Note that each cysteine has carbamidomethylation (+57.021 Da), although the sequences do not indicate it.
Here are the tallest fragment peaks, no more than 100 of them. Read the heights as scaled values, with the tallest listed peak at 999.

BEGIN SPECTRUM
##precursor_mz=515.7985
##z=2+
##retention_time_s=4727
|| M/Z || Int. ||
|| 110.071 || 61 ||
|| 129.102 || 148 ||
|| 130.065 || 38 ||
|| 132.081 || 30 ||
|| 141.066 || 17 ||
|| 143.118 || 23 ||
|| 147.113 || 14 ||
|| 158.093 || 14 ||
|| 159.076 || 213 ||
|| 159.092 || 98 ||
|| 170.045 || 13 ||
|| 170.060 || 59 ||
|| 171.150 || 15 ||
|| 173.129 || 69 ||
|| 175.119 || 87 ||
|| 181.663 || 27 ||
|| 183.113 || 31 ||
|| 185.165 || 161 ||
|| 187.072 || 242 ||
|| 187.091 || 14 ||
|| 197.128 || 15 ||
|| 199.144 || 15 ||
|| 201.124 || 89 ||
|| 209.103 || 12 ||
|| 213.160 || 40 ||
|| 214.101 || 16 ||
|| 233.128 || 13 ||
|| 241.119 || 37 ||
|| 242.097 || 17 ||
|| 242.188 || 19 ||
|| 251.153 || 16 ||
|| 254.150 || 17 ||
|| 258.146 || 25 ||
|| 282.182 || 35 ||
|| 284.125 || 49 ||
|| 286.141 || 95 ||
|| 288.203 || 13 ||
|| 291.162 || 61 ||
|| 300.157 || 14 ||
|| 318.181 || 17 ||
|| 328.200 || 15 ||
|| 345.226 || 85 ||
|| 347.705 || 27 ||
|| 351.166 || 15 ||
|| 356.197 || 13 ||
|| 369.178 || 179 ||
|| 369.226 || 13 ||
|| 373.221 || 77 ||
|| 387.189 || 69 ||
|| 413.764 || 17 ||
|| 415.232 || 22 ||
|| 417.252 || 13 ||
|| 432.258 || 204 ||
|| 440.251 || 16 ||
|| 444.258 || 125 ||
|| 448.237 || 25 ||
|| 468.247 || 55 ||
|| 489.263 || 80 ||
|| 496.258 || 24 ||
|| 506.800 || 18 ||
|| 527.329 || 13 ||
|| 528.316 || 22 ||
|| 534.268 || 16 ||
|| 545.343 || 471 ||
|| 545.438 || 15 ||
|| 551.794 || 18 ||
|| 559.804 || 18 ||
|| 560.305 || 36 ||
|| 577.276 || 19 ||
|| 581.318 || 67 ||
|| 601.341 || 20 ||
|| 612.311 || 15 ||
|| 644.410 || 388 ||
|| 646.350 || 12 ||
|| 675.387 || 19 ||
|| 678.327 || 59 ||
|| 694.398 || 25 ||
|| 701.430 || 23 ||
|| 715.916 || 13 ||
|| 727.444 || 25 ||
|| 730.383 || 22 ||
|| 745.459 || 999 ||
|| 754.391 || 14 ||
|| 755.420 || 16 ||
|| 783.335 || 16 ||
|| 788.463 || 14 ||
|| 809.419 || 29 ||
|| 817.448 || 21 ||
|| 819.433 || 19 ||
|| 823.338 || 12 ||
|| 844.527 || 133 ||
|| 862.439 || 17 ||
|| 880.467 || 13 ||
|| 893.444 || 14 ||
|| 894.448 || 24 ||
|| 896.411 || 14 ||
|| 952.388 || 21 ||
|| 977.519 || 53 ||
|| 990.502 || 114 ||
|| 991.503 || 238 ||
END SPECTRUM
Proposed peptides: {"DAVTVLSGIR": "near certain"}
Intensity explained: 61%
Backbone bonds with an ion: 8 of 9
From protein: Chorismate synthase (aroC, P9WPY1)
Protein positions: 55-64
Organism: Mycobacterium tuberculosis
Order not shown by the fragments: D1-A2
Annotation: y7 at 745.46; y5 at 545.34; y6 at 644.41; b2 at 187.07; a2 at 159.08; y4 at 432.26; b4-H2O at 369.18; int. VL-CO at 185.17; y8 at 844.53; b3 at 286.14; int. VT at 201.12; y1 at 175.12; y3 at 345.23; b4 at 387.19; int. VT-CO at 173.13; b5-H2O at 468.25; int. VL at 213.16; int. VT-H2O at 183.11; y7-H2O at 727.44; a3 at 258.15; y5-NH3 at 528.32; y4-NH3 at 415.23; y8-H2O++ at 413.76; y3-NH3 at 328.20; y1-NH3 at 158.09; y5-H2O at 527.33; y2 at 288.20
Probable co-eluting peptide: WTNEHTAELPADLHAPTR [z=4] - y3 at 373.22; y4 at 444.26; y5 at 581.32; y6 at 694.40; y8 at 880.47; y9 at 977.52

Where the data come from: Organism of origin: Mycobacterium tuberculosis H37Rv. Digested with trypsin. The mass spectrometer was Orbitrap Eclipse.